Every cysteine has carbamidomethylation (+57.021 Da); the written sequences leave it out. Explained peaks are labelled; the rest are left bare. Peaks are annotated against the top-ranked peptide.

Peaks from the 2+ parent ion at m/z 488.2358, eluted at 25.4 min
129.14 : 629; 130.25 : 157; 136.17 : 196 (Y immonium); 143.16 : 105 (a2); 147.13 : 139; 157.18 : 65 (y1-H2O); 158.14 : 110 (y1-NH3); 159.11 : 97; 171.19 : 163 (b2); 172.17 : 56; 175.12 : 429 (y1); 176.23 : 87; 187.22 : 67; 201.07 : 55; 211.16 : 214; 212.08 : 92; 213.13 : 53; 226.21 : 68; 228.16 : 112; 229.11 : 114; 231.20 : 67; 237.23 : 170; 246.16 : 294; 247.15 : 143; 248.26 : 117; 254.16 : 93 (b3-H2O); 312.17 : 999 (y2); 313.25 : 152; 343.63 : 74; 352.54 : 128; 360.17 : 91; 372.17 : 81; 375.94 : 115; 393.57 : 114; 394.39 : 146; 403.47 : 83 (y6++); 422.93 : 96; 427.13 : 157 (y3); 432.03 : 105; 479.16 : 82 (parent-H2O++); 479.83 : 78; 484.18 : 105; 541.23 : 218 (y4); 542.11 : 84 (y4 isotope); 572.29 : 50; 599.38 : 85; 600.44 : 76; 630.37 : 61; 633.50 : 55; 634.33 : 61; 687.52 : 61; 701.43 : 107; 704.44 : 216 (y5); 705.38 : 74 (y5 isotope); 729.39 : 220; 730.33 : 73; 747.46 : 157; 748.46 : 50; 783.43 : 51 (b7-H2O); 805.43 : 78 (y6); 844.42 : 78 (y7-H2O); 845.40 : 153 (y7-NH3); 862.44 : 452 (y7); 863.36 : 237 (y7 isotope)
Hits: {"IGTYNDHR": "99%"}
Monoisotopic mass: 974.4570 Da; Mass error: +0.1 ppm; Intensity explained: 45%; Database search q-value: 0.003; Source protein: 3-phosphoshikimate 1-carboxyvinyltransferase (aroA, A0AAC9GI38); Order not shown by the fragments: none

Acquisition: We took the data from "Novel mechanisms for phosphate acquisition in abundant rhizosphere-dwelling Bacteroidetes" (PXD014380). The sample was prepared from Flavobacterium sp. 316. The study asks how rhizosphere Flavobacterium acquire phosphorus. The model strain Flavobacterium johnsoniae DSM2064 was grown in triplicate cultures in minimal medium with replete or deplete phosphate, and proteins were analysed by label-free shotgun proteomics. Sample conditions: strain: DSM2064 (UW101); treatment: phosphate replete; dose: 1.4 mM KH2PO4; medium: Minimal A medium with glucose. Proteins were proteolysed with trypsin. The measurements were made on Orbitrap Fusion ETD. Fragment tolerance: 0.5 m/z.